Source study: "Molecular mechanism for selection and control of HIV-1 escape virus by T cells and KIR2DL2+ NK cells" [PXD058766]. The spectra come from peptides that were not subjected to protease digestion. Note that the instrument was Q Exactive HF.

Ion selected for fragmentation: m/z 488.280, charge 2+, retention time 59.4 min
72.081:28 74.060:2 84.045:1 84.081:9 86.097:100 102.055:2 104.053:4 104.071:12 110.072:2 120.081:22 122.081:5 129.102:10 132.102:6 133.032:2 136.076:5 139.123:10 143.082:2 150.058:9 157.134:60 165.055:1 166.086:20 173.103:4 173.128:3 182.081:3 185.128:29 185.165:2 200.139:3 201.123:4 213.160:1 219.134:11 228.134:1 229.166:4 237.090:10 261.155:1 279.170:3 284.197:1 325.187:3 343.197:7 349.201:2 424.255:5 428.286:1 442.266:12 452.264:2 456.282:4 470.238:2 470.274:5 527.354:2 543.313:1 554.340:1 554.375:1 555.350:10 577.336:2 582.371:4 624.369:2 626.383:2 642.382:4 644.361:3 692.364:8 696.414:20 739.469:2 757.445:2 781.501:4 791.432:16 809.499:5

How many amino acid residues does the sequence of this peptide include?
The peptide is 9 residues long.

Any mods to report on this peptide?
No.

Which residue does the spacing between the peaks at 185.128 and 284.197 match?
Measured gap 99.069 versus residue mass 99.068: a match to valine (V).

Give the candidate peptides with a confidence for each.
AIVDKVLSM
P(correct): 99%

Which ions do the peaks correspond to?
72.081 imm V, 84.081 imm K-NH3, 86.097 imm L/I, 104.053 imm M, 150.058 y1, 157.134 a2, 173.128 internal LS-CO, 185.128 b2, 185.165 internal IV-CO, 201.123 internal LS, 213.160 internal IV, 237.090 y2, 284.197 b3, 343.197 internal VDK, 428.286 internal KVLS, 442.266 internal VDKV, 456.282 internal IVDK, 577.336 y5, 626.383 b6, 692.364 y6, 739.469 b7, 791.432 y7

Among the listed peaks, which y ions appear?
y1, y2, y5, y6 and y7.

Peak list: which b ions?
b2, b3, b6 and b7.

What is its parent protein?
Chromodomain-helicase-DNA-binding protein 8 (CHD8, Q9HCK8, Homo sapiens), residues 642 to 650.